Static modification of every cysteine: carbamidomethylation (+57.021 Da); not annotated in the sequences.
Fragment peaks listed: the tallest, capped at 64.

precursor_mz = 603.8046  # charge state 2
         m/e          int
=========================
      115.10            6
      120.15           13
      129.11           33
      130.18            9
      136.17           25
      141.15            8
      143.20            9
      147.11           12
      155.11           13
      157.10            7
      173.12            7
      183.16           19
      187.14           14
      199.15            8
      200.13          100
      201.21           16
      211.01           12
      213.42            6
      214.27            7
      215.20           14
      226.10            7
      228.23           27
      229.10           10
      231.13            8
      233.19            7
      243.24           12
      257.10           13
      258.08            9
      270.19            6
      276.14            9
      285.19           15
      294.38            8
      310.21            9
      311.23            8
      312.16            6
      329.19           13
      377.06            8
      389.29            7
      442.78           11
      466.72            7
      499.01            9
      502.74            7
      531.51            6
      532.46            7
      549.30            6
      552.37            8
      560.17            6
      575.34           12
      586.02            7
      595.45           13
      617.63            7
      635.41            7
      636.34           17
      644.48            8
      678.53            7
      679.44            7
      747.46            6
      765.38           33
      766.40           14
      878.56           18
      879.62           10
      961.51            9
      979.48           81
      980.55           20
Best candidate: NITLESCLEK (99%)
Mods: only the fixed ones | Theoretical neutral mass: 1205.5962 Da | Precursor error: -1.3 ppm | Cleavages seen: 8 of 9 | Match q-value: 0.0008 | Measured neutral mass: 1205.595 Da
What each peak is: {"y(1)-H2O": 129.11, "y(1)": 147.11, "a(2)": 200.13, "b(2)": 228.23, "y(2)": 276.14, "b(3)": 329.19, "y(3)": 389.29, "y(4)": 549.30, "y(5)": 636.34, "y(6)-H2O": 747.46, "y(6)": 765.38, "y(6)+i": 766.40, "y(7)": 878.56, "y(7)+i": 879.62, "y(8)-H2O": 961.51, "y(8)": 979.48, "y(8)+i": 980.55}

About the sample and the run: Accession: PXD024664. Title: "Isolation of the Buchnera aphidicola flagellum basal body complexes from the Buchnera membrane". The sample material stems from Buchnera aphidicola str. APS (Acyrthosiphon pisum). Sample conditions: strain: APS (symbiont of Acyrthosiphon pisum); material: Buchnera cells isolated from pea aphids; host: Acyrthosiphon pisum line LSR1, 4th instar. For digestion, trypsin was used. Measurements were performed with Orbitrap Fusion as the instrument. Fragment tolerance: 0.5 m/z.